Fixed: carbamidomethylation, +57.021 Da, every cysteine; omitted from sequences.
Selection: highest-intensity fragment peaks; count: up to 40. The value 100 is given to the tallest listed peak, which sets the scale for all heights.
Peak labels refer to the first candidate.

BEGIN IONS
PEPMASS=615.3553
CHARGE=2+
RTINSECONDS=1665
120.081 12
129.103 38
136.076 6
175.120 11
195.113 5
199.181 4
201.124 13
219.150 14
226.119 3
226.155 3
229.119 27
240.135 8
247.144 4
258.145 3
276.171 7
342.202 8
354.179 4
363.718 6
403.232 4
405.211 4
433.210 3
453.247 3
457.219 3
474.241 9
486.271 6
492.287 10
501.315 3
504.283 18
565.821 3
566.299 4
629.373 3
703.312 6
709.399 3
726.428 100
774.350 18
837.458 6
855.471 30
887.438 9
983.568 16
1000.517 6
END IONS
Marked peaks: 175.120 -> y1; 501.315 -> y4; 629.373 -> y5; 726.428 -> y6; 363.718 -> y6 2+; 855.471 -> y7; 983.568 -> y8; 492.287 -> y8 2+; 565.821 -> y9 2+; 247.144 -> b2; 504.283 -> b4; 709.399 -> y6-NH3; 837.458 -> y7-H2O; 486.271 -> b4-H2O; 219.150 -> a2; 226.119 -> int PQ; 240.135 -> int KE-H2O; 258.145 -> int KE; 276.171 -> int FK; 354.179 -> int PQQ; 453.247 -> int PQQV; 120.081 -> Imm-F
Peptide call: VFKEPQQVVR [0.99]
Modifications: none
Formula: C56H92N16O15
Calculated monoisotopic mass: 1228.6928 Da
Backbone bonds with an ion: 7 of 9
Protein match: Alpha-ketoglutarate-dependent dioxygenase alkB homolog 3 (ALKBH3, Q96Q83)
Residues: 55-64
Measured neutral mass: 1228.696 Da
Stretches of unproven order: Q7-V9

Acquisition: The biological material was derived from Homo sapiens. Ion dissociation was performed by HCD.